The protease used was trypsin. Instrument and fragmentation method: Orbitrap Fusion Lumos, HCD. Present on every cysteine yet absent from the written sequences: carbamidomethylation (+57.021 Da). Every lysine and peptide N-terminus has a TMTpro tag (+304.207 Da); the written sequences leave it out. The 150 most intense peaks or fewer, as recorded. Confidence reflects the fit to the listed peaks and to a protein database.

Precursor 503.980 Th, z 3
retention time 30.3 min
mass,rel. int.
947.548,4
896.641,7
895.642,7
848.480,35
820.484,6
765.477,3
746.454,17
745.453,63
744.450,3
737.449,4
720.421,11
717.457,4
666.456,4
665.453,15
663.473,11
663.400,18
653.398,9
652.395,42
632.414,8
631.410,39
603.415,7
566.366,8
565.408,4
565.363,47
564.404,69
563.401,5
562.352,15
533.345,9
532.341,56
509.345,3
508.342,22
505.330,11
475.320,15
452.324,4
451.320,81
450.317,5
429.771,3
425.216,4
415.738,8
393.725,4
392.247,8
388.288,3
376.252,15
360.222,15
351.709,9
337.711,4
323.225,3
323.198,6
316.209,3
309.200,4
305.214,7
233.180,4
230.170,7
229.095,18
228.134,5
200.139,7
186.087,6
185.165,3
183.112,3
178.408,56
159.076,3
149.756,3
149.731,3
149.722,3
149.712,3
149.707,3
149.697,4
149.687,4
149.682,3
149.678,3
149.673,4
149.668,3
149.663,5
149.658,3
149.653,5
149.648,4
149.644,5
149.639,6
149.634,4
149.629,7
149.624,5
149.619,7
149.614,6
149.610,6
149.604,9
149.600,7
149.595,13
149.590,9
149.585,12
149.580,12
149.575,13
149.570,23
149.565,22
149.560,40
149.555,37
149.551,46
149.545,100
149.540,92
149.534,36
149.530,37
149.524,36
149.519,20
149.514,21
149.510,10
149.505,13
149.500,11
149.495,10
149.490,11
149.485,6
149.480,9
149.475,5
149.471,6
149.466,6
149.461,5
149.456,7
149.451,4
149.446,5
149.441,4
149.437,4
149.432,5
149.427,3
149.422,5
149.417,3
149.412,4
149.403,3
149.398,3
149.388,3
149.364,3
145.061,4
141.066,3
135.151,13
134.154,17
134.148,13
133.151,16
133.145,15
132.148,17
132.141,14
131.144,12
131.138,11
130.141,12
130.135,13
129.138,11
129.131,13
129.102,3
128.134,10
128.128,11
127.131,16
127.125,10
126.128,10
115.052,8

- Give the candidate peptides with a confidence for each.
  AVGVNLSGGK
Probability correct: 99%

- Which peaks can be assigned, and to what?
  {"451.32": "y1+ +K", "508.34": "y2+ +G", "565.36": "y3+ +G", "652.40": "y4+ +S", "765.48": "y5+ +L", "376.25": "b1+ +A", "475.32": "b2+ +V", "532.34": "b3+ +G", "631.41": "b4+ +V", "745.45": "b5+ +N", "603.42": "a4+", "717.46": "a5+", "305.21": "intact tag", "126.13": "tag reporter", "127.13": "tag reporter", "127.13": "tag reporter", "128.13": "tag reporter", "128.13": "tag reporter", "129.13": "tag reporter", "129.14": "tag reporter", "130.14": "tag reporter", "130.14": "tag reporter", "131.14": "tag reporter", "131.14": "tag reporter", "132.14": "tag reporter", "132.15": "tag reporter", "133.15": "tag reporter", "133.15": "tag reporter", "134.15": "tag reporter", "134.15": "tag reporter", "135.15": "tag reporter", "452.32": "y1+ isotope", "509.35": "y2+ isotope", "533.35": "b3+ isotope", "566.37": "y3+ isotope", "632.41": "b4+ isotope", "653.40": "y4+ isotope", "746.45": "b5+ isotope"}

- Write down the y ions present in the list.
  y1, y2, y3, y4 and y5.

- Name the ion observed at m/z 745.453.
  m/z 745.453 is due to b5+, that is, the first 5 residues (AVGVN), charge 1+.